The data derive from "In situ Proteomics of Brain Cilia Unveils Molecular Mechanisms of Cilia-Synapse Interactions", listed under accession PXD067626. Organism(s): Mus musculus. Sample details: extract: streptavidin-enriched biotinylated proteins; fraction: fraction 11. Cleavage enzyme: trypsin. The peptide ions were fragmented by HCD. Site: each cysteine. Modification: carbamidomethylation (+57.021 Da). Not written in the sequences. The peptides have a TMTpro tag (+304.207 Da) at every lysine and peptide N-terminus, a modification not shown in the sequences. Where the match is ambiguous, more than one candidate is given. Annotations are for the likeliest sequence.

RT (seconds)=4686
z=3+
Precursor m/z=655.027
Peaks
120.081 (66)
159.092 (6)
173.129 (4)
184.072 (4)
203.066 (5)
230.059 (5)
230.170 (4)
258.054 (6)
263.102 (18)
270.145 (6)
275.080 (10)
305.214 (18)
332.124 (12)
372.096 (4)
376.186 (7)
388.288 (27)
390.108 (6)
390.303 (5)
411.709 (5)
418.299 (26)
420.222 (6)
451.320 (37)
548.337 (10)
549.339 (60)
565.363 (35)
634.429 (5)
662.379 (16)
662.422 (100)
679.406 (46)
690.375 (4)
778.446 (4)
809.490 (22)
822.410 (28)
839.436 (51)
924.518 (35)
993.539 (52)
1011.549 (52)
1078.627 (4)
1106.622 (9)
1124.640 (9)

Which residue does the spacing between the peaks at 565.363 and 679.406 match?
Peak-to-peak difference 114.043; matches asparagine (N), residue mass 114.043.

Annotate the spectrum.
| m/z | ion |
|---|---|
| 120.08 | F immonium |
| 203.07 | int DS |
| 263.10 | int FD |
| 275.08 | int CN |
| 305.21 | intact tag |
| 376.19 | int LFD |
| 390.30 | a1+ |
| 411.71 | y4-NH3++ |
| 418.30 | b1+ |
| 420.22 | y4++ |
| 451.32 | y1+ |
| 548.34 | y2-NH3+ |
| 549.34 | b2+ |
| 565.36 | y2+ |
| 634.43 | a3+ |
| 662.38 | y3-NH3+ |
| 662.42 | b3+ |
| 679.41 | y3+ |
| 809.49 | b4+ |
| 822.41 | y4-NH3+ |
| 839.44 | y4+ |
| 924.52 | b5+ |
| 993.54 | b6-H2O+ |
| 1011.55 | b6+ |
| 1106.62 | b7-H2O+ |
| 1124.64 | b7+ |

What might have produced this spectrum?
LMLFDSICNNK
Estimated probability: 0.99

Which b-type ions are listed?
b1, b2, b3, b4, b5, b6 and b7.